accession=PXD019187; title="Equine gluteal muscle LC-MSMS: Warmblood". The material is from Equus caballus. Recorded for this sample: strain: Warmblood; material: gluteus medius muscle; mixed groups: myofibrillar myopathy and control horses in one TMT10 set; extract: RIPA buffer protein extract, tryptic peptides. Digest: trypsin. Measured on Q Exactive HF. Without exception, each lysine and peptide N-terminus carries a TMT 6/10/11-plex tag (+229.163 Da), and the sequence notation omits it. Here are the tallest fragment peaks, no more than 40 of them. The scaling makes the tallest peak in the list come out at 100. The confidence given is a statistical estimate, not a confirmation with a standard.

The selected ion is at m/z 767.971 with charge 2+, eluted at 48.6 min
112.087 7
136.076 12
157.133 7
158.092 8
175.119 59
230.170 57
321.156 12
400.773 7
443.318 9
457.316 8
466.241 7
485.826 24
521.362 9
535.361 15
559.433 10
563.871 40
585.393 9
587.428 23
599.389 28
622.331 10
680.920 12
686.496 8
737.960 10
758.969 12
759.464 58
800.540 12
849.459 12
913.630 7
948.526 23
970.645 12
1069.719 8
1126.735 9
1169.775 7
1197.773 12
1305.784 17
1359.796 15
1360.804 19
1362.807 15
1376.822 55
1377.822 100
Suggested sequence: KVNLGVGAYR (99%)
Backbone bonds with an ion: 9 of 9; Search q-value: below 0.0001; Residues whose order the peaks leave open: none
Annotation: y1 (175.119), p-17^2 (759.464), whole tag (230.170), b7^2 (563.871), b8^2 (599.389), b5^2 (485.826), y9 (948.526), b1 (587.428), b6^2 (535.361), b8 (1197.773), y8 (849.459), Y immonium (136.076), b9^2 (680.920), y2-17 (321.156), p-18^2 (758.969), b5 (970.645), b3 (800.540), y6 (622.331), a1 (559.433), b7 (1126.735), b2 (686.496), y1-17 (158.092), b6 (1069.719), R-17 immonium (112.087), b4 (913.630), a8 (1169.775), y4 (466.241)